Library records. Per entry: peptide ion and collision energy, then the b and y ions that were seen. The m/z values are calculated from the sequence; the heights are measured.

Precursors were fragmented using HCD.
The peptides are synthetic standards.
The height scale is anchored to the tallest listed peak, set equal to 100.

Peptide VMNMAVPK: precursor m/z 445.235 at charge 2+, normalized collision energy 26
147.11 18 = y(1)
231.12 26 = b(2)
244.17 88 = y(2)
343.23 17 = y(3)
345.16 9 = b(3)
395.70 3 = y(7)^2+
414.27 10 = y(4)
545.31 14 = y(5)
547.24 11 = b(5)
659.35 100 = y(6)
743.36 8 = b(7)
790.40 56 = y(7)

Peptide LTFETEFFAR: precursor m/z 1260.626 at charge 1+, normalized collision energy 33
175.12 100 = y(1)
215.14 10 = b(2)
246.16 19 = y(2)
362.21 6 = b(3)
393.22 21 = y(3)
491.25 26 = b(4)
540.29 91 = y(4)
592.30 15 = b(5)
669.34 14 = y(5)
721.34 24 = b(6)
770.38 80 = y(6)
868.41 12 = b(7)
899.43 10 = y(7)
1015.48 4 = b(8)
1046.49 7 = y(8)

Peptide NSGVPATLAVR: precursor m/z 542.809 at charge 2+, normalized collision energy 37
175.12 8 = y(1)
202.08 53 = b(2)
259.10 36 = b(3)
345.22 2 = y(3)
358.17 2 = b(4)
364.23 5 = y(7)^2+
458.31 2 = y(4)
559.36 6 = y(5)
630.39 6 = y(6)
727.45 100 = y(7)
826.51 2 = y(8)
883.54 7 = y(9)

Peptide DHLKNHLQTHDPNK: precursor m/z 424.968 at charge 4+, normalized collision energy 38
147.11 10 = y(1)
179.61 2 = y(3)^2+
253.09 100 = b(2)
261.16 21 = y(2)
305.65 2 = y(5)^2+
358.21 48 = y(3)
366.18 15 = b(3)
373.19 5 = b(6)^2+
408.88 4 = b(10)^3+
429.73 3 = b(7)^2+
447.22 2 = b(11)^3+
473.24 5 = y(4)
476.75 2 = y(8)^2+
493.76 3 = b(8)^2+
544.29 5 = b(9)^2+
545.28 1 = y(9)^2+
610.29 3 = y(5)
612.82 3 = b(10)^2+
670.33 1 = b(11)^2+
711.34 3 = y(6)
745.37 2 = b(6)
839.40 1 = y(7)
858.46 1 = b(7)
1087.56 2 = b(9)

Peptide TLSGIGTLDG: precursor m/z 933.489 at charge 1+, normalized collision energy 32
191.07 9 = y(2)
215.14 92 = b(2)
302.17 18 = b(3)
304.15 26 = y(3)
359.19 100 = b(4)
405.20 8 = y(4)
462.22 12 = y(5)
472.28 32 = b(5)
529.30 21 = b(6)
575.30 11 = y(6)
630.35 12 = b(7)
632.33 8 = y(7)
719.36 8 = y(8)
743.43 3 = b(8)

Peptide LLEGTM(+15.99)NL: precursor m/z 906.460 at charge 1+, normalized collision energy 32
227.18 55 = b(2)
246.14 23 = y(2)
356.22 16 = b(3)
393.18 100 = y(3)
413.24 10 = b(4)
494.23 26 = y(4)
514.29 21 = b(5)
551.25 18 = y(5)
661.32 15 = b(6)
680.29 18 = y(6)
775.37 22 = b(7)
793.38 20 = y(7)

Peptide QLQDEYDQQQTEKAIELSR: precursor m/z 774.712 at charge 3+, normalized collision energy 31
175.12 24 = y(1)
242.15 37 = b(2)
262.15 10 = y(2)
370.21 8 = b(3)
375.24 22 = y(3)
408.75 9 = y(7)^2+
504.28 45 = y(4)
523.80 9 = y(9)^2+
587.82 7 = y(10)^2+
617.36 31 = y(5)
651.85 12 = y(11)^2+
715.88 40 = y(12)^2+
773.40 100 = y(13)^2+
816.49 25 = y(7)
854.93 75 = y(14)^2+
919.45 46 = y(15)^2+
945.54 11 = y(8)
976.96 93 = y(16)^2+
1040.99 59 = y(17)^2+
1046.58 29 = y(9)
1174.64 23 = y(10)
1302.70 8 = y(11)